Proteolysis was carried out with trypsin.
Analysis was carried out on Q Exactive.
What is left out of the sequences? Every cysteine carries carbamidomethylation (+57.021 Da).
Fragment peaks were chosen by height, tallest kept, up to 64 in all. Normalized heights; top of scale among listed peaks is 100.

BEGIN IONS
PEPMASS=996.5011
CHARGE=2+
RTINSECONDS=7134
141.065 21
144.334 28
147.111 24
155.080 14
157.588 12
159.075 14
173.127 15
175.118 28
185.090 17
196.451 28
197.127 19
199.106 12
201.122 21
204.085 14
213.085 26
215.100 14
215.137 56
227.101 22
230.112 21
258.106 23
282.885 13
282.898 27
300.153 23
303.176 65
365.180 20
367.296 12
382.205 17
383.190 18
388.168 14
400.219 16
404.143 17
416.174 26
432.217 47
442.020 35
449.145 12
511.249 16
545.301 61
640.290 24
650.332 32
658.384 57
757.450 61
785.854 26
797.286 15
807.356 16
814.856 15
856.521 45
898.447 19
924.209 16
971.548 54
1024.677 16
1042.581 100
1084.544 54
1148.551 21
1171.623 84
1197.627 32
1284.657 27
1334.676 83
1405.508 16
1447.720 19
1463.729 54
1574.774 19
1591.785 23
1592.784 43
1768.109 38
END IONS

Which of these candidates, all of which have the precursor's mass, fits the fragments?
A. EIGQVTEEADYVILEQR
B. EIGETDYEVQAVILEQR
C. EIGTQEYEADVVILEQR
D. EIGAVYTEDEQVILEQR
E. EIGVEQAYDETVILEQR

Answer: C

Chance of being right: 0.99
Marked peaks: int(GT-H2O) 141.07, int(GT) 159.08, y1 175.12, int(DV) 215.10, a2 215.14, int(TQ) 230.11, int(QE) 258.11, b3 300.15, y2 303.18, b4-H2O 383.19, int(IGTQ) 400.22, int(GTQE) 416.17, y3 432.22, b5-H2O 511.25, y4 545.30, b6-H2O 640.29, y5 658.38, y6 757.45, y7 856.52, y8 971.55, y9 1042.58, y10 1171.62, y11 1334.68, y12 1463.73, y13 1591.79, y13 isotope 1592.78